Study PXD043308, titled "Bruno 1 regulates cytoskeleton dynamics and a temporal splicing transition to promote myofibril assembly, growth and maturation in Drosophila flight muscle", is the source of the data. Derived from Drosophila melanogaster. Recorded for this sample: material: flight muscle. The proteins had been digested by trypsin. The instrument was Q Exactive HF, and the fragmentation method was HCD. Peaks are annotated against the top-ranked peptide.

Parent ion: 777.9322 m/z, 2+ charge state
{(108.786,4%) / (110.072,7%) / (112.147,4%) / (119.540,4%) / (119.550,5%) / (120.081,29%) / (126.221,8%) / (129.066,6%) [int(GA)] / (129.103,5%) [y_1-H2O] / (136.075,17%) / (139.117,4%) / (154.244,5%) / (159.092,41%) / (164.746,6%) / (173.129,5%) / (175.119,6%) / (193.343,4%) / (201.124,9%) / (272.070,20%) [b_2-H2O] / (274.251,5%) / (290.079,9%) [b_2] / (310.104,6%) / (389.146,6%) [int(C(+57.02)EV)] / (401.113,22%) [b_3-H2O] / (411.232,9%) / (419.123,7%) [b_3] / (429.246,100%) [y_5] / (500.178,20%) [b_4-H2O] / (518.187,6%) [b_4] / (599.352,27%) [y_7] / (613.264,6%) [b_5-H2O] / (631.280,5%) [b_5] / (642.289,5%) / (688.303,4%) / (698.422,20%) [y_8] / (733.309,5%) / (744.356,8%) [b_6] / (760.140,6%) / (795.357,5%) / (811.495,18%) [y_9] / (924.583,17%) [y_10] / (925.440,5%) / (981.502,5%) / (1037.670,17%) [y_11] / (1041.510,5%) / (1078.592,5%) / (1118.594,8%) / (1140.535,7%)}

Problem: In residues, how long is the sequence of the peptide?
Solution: The peptide is 15 residues long.

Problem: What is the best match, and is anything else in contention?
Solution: EC(+57.02)EVILLVGLPGAGK
Confidence in the match: 0.99
Also possible: none in contention

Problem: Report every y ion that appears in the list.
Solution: y5, y7, y8, y9, y10 and y11.

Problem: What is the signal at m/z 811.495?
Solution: The peak at m/z 811.495 is assigned to y_9, which represents the last 9 residues (LVGLPGAGK), charge 1+.